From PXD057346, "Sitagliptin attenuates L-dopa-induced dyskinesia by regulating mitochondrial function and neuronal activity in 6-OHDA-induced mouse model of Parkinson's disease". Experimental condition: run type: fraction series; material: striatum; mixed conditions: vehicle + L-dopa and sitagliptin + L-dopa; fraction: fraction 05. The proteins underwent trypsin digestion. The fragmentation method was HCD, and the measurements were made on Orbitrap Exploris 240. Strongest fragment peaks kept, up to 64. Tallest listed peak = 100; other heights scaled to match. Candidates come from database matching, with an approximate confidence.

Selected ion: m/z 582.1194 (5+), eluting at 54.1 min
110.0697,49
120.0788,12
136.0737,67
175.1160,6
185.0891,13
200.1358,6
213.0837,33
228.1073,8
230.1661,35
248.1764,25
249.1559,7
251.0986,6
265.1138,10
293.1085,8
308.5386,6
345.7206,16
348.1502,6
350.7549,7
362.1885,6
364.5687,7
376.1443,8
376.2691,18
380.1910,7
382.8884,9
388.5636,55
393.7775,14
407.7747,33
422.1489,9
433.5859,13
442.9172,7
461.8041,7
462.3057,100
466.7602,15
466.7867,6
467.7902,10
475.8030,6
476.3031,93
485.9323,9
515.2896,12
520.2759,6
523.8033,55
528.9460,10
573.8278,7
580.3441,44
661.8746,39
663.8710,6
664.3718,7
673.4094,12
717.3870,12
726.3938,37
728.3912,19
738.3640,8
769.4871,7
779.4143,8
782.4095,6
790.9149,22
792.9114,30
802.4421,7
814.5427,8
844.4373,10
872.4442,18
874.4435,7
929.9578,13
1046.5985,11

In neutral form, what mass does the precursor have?
Subtract 1.00728 from the m/z and multiply the result by 5: 2905.561 Da.

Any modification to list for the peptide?
Yes, the following: a TMT 6/10/11-plex tag on the N-terminus, a TMT 6/10/11-plex tag on K2 and a TMT 6/10/11-plex tag on K18.

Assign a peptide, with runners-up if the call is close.
(+229.16)-LK(+229.16)NHPDYEEYINLEGTRK(+229.16)
Match confidence: 99%

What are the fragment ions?
110.0697	immonium H
136.0737	immonium Y
185.0891	internal PD-CO
213.0837	internal PD
230.1661	whole tag
265.1138	internal YE-CO
293.1085	internal YE
345.7206	y4^2
350.7549	b2^2
376.1443	internal PDY
376.2691	y1
388.5636	b6^3
407.7747	b3^2
422.1489	internal YEE
442.9172	b7^3
466.7867	y6^2
467.7902	b4-NH3^2
476.3031	b4^2
485.9323	b8^3
515.2896	y7-NH3^2
523.8033	y7^2
528.9460	b9^3
573.8278	b6-NH3^2
580.3441	y8^2
661.8746	y9^2
663.8710	b7^2
664.3718	b7^2+i
673.4094	y4-NH3
717.3870	y10-H2O^2
726.3938	y10^2
728.3912	b8^2
782.4095	y11-NH3^2
790.9149	y11^2
792.9114	b9^2
802.4421	y5-NH3
814.5427	b3
844.4373	b17^3
872.4442	y12^2
874.4435	b10^2
929.9578	y13^2
1046.5985	y7

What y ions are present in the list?
y1, y4, y6, y7, y8, y9, y10, y11, y12 and y13.

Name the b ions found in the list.
b2, b3, b4, b6, b7, b8, b9, b10 and b17.

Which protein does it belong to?
Rho GTPase-activating protein 5 (Arhgap5, P97393), residues 297 to 314.

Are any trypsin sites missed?
The number of missed sites is 2: after K2 and R17.